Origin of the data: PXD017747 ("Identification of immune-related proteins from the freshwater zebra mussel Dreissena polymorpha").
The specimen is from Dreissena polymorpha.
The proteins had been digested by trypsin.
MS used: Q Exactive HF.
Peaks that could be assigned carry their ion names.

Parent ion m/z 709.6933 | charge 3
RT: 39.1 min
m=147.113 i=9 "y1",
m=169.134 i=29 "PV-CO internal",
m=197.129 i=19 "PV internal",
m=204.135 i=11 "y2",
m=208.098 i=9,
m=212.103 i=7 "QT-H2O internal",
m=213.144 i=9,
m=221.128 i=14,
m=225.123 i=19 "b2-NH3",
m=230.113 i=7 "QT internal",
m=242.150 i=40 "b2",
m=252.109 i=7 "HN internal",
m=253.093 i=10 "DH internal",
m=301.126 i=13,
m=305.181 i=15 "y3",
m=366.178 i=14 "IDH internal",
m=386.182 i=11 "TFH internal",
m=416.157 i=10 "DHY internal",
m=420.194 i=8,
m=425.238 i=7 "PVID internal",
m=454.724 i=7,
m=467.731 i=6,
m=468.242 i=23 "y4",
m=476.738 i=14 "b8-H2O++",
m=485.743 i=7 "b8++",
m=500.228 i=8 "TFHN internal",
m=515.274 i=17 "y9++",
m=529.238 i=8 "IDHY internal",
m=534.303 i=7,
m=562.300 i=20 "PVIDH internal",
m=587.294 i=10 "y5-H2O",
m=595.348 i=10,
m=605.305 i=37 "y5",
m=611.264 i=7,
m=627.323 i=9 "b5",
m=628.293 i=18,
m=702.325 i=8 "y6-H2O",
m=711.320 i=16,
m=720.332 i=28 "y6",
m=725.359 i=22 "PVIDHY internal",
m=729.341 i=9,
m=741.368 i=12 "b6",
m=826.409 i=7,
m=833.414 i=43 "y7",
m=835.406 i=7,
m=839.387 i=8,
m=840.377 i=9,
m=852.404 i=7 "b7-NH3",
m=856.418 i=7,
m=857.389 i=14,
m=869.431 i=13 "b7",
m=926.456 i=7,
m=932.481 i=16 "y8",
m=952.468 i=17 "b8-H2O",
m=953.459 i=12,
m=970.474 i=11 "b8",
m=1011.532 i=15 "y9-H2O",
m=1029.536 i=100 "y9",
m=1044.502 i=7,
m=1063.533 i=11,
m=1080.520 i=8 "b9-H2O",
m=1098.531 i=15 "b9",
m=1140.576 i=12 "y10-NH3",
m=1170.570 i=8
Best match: LQTFHNQTQPVIDHYTGK
Confidence in the match: confident, 99%
Not ruled out: none found
Modified residues: none
Theoretical neutral mass: 2126.0545 Da
Error: +1.7 ppm
Intensity explained: 75%
Protein match: adenylate kinase (DPMN_152544, A0A9D4FHM8)
Position in protein: 361-378
Residues the ladder does not order: L1-Q2, T3-H5